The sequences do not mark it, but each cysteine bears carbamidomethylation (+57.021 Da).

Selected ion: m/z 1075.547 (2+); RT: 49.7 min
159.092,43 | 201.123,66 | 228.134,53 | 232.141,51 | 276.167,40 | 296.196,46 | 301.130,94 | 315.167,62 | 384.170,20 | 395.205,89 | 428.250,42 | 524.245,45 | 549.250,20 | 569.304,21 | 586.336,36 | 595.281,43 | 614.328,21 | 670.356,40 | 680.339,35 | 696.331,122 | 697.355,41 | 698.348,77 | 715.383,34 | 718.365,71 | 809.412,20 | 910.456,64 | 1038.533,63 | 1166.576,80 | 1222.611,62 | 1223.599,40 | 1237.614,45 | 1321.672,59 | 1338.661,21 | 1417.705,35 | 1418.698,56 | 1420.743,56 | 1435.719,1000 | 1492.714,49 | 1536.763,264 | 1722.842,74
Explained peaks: 232.141 = y2; 395.205 = y3; 524.245 = y4; 595.281 = y5; 696.331 = y6; 809.412 = y7; 910.456 = y8; 1038.533 = y9; 1166.576 = y10; 1237.614 = y11; 1338.661 = y12; 1435.719 = y13; 718.365 = y13^2+; 1536.763 = y14; 1722.842 = y15; 201.123 = b2; 428.250 = b4; 614.328 = b5; 715.383 = b6; 1417.705 = y13-18; 1418.698 = y13-17; 296.196 = b3-18; 698.348 = b6-17; 1222.611 = b11-18; 1223.599 = b11-17; 586.336 = a5; 228.134 = int(LN); 301.130 = int(NW); 315.167 = int(SLN); 159.092 = imm W
Sequences that fit:
1) LSLNWTPTAQQTITAEYGR, 99%
Theoretical neutral mass: 2149.0804 Da; Share of listed intensity explained: 88%; Cleavages seen: 15 of 18; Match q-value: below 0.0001; Protein: TonB-dependent receptor (MXAN_6911, Q1CX48); Location: 264-282; Protein's organism: Myxococcus xanthus; Measured neutral mass: 2149.079 Da; Residues whose order the peaks leave open: L1-S2, L3-N4, G18-R19

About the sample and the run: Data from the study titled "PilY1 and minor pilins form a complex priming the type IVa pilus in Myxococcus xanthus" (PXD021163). organism=Myxococcus xanthus DK 1622. Protease for the digest: trypsin. Instrument | Q Exactive.